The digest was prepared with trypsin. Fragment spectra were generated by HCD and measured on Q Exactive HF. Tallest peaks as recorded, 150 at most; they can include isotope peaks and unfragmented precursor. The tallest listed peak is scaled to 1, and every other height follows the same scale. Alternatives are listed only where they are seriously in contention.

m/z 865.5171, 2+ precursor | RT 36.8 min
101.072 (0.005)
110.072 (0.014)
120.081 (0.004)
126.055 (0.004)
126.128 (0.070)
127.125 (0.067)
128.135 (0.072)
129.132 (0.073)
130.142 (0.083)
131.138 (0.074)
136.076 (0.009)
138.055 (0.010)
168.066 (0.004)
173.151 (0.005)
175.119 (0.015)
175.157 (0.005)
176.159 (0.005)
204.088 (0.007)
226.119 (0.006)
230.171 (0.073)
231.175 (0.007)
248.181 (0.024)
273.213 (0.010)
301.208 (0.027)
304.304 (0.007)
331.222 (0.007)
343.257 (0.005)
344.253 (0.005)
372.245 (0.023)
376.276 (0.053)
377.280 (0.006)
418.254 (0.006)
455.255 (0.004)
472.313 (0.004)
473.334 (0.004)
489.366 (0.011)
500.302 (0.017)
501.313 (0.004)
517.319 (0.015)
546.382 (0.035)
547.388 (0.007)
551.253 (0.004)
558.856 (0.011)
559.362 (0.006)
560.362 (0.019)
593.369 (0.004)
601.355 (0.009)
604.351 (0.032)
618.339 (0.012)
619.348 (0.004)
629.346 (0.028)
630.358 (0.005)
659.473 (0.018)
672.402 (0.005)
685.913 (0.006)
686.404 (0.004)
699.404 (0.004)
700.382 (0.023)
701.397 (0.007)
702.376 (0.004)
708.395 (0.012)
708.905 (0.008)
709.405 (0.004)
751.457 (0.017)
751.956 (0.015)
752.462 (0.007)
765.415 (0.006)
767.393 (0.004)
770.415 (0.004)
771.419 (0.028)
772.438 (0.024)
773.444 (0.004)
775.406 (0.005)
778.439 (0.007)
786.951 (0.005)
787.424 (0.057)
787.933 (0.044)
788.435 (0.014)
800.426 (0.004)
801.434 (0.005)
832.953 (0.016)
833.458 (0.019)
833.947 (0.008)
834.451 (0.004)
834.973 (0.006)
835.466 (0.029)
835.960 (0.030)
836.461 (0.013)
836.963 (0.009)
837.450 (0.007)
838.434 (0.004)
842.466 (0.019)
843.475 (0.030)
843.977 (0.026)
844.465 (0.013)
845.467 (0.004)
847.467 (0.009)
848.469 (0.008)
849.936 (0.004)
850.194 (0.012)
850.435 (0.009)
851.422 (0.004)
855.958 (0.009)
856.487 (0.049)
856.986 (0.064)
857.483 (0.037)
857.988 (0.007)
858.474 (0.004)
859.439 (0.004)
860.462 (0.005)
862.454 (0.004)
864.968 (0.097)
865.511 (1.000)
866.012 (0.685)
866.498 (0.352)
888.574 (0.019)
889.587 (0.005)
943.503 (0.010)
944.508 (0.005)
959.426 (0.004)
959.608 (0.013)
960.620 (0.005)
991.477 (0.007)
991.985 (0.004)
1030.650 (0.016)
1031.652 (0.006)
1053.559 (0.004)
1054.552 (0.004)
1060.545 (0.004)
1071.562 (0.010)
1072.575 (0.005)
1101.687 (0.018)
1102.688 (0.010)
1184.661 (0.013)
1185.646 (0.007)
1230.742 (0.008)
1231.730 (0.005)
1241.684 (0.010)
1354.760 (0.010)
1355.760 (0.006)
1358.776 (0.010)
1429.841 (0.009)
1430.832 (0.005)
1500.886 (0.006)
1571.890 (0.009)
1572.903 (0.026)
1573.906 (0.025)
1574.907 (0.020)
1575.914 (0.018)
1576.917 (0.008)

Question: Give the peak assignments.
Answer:
  376.276 y1 +K(tmt)
  489.366 y2 +L
  546.382 y3 +G
  659.473 y4 +L
  888.574 y6 +TQ
  959.608 y7 +A
  1030.650 y8 +A
  1101.687 y9 +A
  1230.742 y10 +E
  1358.776 y11 +Q
  1429.841 y12 +A
  301.208 b1 +(tmt)-A
  372.245 b2 +A
  500.302 b3 +Q
  629.346 b4 +E
  700.382 b5 +A
  771.419 b6 +A
  842.466 b7 +A
  943.503 b8 +T
  1071.562 b9 +Q
  1184.661 b10 +L
  1241.684 b11 +G
  1354.760 b12 +L
  1053.559 b9-H2O
  273.213 a1
  344.253 a2
  472.313 a3
  601.355 a4
  856.986 precursor-NH3^2
  865.511 precursor^2
  101.072 imm Q
  230.171 cleaved tag
  126.128 reporter ion
  127.125 reporter ion
  128.135 reporter ion
  129.132 reporter ion
  130.142 reporter ion
  131.138 reporter ion
  231.175 cleaved tag 13C
  377.280 y1 13C
  547.388 y3 13C
  857.483 precursor-NH3^2 13C
  857.988 precursor-NH3^2 13C2
  866.012 precursor^2 13C
  944.508 b8 13C
  1031.652 y8 13C
  1102.688 y9 13C
  1355.760 b12 13C
  1430.832 y12 13C

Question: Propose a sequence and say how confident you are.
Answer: (tmt)-AAQEAAATQLGLK(tmt) (confident)